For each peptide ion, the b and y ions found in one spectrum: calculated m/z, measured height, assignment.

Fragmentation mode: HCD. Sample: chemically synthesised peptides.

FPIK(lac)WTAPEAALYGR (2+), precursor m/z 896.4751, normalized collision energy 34
175.119;25(y1) 232.140;5(y2) 245.128;31(b2) 358.213;11(b3) 395.204;4(y3)
508.288;4(y4) 558.329;25(b4) 579.325;4(y5) 650.362;13(y6) 699.377;3(b12++)
744.408;6(b5) 779.405;2(y7) 822.941;4(y14++) 845.456;4(b6) 876.457;73(y8)
947.495;49(y9) 1048.542;86(y10) 1234.621;100(y11) 1434.738;49(y12) 1547.822;19(y13)

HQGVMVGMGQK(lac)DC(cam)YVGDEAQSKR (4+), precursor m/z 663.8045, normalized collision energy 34
175.119;21(y1) 240.133;4(y6+++) 266.125;21(b2) 295.174;6(y5++) 359.696;6(y6++)
390.246;17(y3) 417.209;7(y7++) 422.215;7(b4) 438.203;3(y11+++) 445.720;19(y8++)
495.254;11(y9++) 518.305;22(y4) 588.262;7(b15+++) 589.342;30(y5) 718.384;20(y6)
744.334;3(y19+++) 833.411;19(y7) 890.433;100(y8) 989.501;29(y9) 1152.564;4(y10)

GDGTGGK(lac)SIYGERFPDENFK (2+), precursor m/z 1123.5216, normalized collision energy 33
147.113;88(y1) 173.056;19(b2) 230.077;31(b3) 294.181;84(y2) 331.125;24(b4)
408.224;74(y3) 537.267;88(y4) 645.284;40(b7) 732.316;57(b8) 749.346;78(y6)
749.352;78(b14++) 1052.516;31(y8) 1065.485;29(b11) 1181.559;40(y9) 1238.580;94(y10)
1350.628;25(b13) 1401.643;100(y11) 1514.727;32(y12) 1601.759;44(y13) 1709.777;28(b16)